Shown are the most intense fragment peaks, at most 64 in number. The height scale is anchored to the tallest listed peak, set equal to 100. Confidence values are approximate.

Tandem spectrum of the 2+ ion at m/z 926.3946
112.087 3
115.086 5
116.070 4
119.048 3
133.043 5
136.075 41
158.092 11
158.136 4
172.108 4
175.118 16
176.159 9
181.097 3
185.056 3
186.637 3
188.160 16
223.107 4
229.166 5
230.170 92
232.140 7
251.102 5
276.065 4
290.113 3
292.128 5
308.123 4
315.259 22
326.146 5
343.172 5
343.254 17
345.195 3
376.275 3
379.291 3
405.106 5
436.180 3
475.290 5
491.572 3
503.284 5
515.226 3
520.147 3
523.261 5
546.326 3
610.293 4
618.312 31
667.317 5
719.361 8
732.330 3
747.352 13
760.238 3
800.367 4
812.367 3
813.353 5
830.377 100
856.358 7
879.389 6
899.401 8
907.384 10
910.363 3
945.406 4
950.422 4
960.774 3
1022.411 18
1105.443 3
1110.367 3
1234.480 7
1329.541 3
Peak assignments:
m/z 112.087: imm(R-NH3)
m/z 133.043: imm(C(cam))
m/z 136.075: imm(Y)
m/z 158.092: y1-NH3
m/z 175.118: y1
m/z 223.107: internal-SY-CO
m/z 230.170: tag ion
m/z 232.140: y2
m/z 251.102: internal-SY
m/z 276.065: internal-C[Carbamidomethyl]D
m/z 290.113: internal-YGS-H2O
m/z 292.128: internal-YQ
m/z 308.123: internal-YGS
m/z 315.259: a1
m/z 343.172: y3-NH3
m/z 343.254: b1
m/z 405.106: internal-C[Carbamidomethyl]DE
m/z 436.180: internal-GSYQ
m/z 475.290: a2
m/z 503.284: b2
m/z 523.261: y4
m/z 610.293: y5
m/z 618.312: b3
m/z 667.317: y6
m/z 719.361: a4
m/z 747.352: b4
m/z 812.367: y7-H2O
m/z 813.353: y7-NH3
m/z 830.377: y7
m/z 879.389: a5
m/z 907.384: b5
m/z 945.406: y8
m/z 1022.411: b6
m/z 1105.443: y9
m/z 1234.480: y10
Best hit: [TMT6plex]-IC[Carbamidomethyl]DEC[Carbamidomethyl]N[Deamidated]YGSYQGR
Confidence: very high
Chemical formula: C73[13C]4H115N20[15N]O28S2 | Calculated monoisotopic mass: 1850.7766 Da | Protein's organism: Homo sapiens | Precursor neutral mass: 1850.775 Da | Order not shown by the fragments: Y10-Q11

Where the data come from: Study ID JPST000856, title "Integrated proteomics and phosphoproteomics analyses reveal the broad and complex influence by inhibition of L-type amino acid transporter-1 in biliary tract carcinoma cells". Species of origin: Homo sapiens. Experimental condition: strain: KKU-213; material: biliary tract cancer cells; extract: whole proteome. Cleaved with trypsin. The spectra were recorded on Q Exactive.